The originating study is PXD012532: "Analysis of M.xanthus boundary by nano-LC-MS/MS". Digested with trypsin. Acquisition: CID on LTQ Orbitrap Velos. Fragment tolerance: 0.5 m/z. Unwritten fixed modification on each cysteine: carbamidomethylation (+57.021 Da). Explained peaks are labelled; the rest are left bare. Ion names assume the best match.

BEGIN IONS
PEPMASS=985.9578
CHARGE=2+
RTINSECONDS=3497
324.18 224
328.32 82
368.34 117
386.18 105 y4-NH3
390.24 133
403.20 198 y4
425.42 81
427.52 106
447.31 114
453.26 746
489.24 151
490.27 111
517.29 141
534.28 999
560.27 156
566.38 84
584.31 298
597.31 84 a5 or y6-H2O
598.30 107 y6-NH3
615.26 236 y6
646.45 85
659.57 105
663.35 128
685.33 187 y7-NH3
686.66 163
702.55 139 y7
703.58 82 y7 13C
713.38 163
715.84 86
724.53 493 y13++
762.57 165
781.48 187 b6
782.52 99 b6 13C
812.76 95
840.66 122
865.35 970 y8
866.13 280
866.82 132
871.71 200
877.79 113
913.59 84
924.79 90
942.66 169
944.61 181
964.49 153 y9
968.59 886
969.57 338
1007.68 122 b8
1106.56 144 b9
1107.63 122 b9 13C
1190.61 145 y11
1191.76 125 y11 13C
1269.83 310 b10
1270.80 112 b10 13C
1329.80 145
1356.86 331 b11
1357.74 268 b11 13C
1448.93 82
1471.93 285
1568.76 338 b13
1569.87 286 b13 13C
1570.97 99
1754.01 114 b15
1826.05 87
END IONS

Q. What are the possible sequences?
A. FFNDTRPEVYSPDNAAK (confidence 99%)